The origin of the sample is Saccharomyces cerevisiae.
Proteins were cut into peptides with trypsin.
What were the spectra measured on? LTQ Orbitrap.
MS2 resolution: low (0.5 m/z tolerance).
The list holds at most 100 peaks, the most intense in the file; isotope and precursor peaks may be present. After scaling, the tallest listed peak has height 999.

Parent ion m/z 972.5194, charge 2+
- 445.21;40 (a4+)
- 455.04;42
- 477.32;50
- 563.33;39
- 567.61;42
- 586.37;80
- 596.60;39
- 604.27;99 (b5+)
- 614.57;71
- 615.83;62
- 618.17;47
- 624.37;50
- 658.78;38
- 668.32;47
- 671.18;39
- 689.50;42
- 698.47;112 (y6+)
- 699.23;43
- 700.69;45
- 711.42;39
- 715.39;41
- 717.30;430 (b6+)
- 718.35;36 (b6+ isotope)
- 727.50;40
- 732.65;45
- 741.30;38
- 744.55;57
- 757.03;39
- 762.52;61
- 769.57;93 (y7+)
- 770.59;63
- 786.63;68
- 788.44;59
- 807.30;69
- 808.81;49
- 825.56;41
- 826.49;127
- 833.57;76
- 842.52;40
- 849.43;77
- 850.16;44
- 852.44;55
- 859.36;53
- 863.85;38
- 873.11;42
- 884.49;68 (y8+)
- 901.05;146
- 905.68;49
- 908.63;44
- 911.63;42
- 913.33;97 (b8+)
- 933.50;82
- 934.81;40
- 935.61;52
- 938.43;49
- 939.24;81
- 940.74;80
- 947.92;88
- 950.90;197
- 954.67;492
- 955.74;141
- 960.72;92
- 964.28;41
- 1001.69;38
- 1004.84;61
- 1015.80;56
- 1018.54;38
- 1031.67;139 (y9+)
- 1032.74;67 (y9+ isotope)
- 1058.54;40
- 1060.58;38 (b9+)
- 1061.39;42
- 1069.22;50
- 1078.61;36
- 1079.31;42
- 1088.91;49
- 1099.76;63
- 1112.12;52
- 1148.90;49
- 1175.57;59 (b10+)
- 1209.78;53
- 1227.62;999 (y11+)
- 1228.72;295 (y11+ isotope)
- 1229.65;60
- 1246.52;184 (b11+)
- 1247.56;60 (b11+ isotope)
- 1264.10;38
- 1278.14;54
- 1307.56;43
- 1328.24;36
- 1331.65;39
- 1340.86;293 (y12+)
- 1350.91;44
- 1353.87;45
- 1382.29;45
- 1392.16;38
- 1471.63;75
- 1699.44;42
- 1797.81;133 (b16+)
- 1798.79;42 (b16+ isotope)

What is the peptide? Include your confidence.
- MIEVMLPVFDAPQNLVK, 0.99

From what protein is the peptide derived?
Pyruvate decarboxylase isozyme 2 (PDC5, P16467), residues 535 to 551.